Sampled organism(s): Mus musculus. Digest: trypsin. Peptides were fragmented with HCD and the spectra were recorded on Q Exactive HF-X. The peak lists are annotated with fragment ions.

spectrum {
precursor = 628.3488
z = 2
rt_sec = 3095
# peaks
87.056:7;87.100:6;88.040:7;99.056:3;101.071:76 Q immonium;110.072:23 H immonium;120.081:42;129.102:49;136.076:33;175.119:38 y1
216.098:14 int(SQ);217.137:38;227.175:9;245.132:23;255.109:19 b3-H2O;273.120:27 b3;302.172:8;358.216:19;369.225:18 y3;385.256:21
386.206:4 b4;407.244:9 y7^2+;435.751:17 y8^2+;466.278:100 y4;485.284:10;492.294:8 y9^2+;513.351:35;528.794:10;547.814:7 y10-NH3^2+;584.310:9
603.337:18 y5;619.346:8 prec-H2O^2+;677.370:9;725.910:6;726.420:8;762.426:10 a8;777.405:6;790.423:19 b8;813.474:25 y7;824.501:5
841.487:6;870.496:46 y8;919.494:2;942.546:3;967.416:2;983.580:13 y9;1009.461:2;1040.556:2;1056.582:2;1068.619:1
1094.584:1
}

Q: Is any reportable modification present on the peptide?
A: No modifications to list.

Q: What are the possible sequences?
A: GSQLGPIHPPPR
Estimated probability: 0.99
Other contenders: n/a

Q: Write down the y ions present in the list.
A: y1, y3, y4, y5, y7, y8 and y9.

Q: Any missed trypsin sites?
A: It has none.